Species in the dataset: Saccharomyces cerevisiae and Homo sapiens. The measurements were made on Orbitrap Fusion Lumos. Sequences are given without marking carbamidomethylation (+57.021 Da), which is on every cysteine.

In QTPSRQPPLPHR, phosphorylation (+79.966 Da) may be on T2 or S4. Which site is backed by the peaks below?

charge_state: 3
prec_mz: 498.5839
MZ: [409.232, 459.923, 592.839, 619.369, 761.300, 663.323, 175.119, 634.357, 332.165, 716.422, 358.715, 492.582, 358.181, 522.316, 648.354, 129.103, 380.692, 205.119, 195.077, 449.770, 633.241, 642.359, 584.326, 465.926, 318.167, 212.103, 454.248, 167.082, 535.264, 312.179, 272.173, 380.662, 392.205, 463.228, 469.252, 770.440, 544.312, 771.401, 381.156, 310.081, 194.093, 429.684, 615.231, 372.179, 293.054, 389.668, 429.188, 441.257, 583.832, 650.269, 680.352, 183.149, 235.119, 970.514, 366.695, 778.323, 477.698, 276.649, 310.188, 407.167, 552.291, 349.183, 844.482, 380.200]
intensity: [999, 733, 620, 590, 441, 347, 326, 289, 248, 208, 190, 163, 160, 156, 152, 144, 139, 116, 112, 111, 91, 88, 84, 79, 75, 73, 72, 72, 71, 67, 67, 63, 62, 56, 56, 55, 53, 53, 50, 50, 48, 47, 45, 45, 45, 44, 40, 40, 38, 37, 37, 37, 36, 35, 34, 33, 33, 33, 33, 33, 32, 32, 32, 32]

Putting the modification on T2 matches b2+ at 310.081, y9++ at 544.312 and y10++ at 592.839; putting it on S4 does not. With the modification at T2, the peptide reads QT[Phospho]PSRQPPLPHR.

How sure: 0.99
Fragment matches: {"y3+": 409.232, "y10++": 592.839, "y5+": 619.369, "b6-NH3+": 761.300, "y1+": 175.119, "y11-H3PO4++": 634.357, "y6+": 716.422, "y6++": 358.715, "precursor-H2O+++": 492.582, "y4+": 522.316, "y3++": 205.119, "b5-NH3+": 633.241, "y10-NH3++": 584.326, "precursor-H3PO4+++": 465.926, "b2-H3PO4+": 212.103, "y2+": 312.179, "b6-H2O++": 380.662, "y3-NH3+": 392.205, "int(PSRQ)": 469.252, "y9++": 544.312, "b6-NH3++": 381.156, "b2+": 310.081, "b7-NH3++": 429.684, "b2-NH3+": 293.054, "b6++": 389.668, "b7-H2O++": 429.188, "y10-H2O++": 583.832, "b5+": 650.269, "b6-H3PO4+": 680.352, "int(PH)": 235.119, "b6+": 778.323, "b5-H3PO4++": 276.649, "y5++": 310.188, "b5-H3PO4+": 552.291, "y7+": 844.482}